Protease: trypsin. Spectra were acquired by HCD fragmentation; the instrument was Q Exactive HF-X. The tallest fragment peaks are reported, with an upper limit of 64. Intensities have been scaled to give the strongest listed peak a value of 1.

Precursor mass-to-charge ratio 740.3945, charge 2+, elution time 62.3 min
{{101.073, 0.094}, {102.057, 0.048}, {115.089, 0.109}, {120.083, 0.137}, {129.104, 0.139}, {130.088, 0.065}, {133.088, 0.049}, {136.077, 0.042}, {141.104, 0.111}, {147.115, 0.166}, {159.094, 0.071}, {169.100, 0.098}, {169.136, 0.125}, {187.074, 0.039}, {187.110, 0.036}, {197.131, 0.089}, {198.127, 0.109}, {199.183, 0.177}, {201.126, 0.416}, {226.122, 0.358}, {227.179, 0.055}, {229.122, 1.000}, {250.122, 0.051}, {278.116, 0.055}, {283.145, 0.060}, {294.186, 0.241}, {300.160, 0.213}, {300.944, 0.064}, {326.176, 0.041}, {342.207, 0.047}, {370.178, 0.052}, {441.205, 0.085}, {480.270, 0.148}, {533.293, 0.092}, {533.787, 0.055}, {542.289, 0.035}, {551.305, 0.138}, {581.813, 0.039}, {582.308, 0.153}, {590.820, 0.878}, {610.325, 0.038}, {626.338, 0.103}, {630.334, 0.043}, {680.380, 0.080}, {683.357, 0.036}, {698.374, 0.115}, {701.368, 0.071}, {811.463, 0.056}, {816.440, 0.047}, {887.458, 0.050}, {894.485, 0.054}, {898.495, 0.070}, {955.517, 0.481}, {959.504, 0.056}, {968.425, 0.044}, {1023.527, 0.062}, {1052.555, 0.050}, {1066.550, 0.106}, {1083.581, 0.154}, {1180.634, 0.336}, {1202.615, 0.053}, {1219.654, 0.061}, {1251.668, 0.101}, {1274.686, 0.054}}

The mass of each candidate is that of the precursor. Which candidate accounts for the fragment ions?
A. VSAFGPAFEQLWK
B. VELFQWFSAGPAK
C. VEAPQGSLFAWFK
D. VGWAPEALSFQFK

The answer is VEAPQGSLFAWFK, option C. b and y ions matched to peaks: 3 for A, 5 for B, 16 for C and 4 for D.

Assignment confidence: 0.99
Fragment assignments: imm Q 101.073, imm E 102.057, imm F 120.083, y1-H2O 129.104, y1-NH3 130.088, internal AP-CO 141.104, y1 147.115, imm W 159.094, internal AP 169.100, internal PQ-CO 198.127, a2 201.126, internal PQ 226.122, b2 229.122, internal PQG 283.145, y2 294.186, b3 300.160, internal PQGS 370.178, y3 480.270, y4-H2O 533.293, y9++ 542.289, y4 551.305, y10-H2O++ 581.813, y10-NH3++ 582.308, y10++ 590.820, y11++ 626.338, internal PQGSLF 630.334, y5 698.374, y6 811.463, y7 898.495, y8 955.517, y9-NH3 1066.550, y9 1083.581, y10 1180.634, y11 1251.668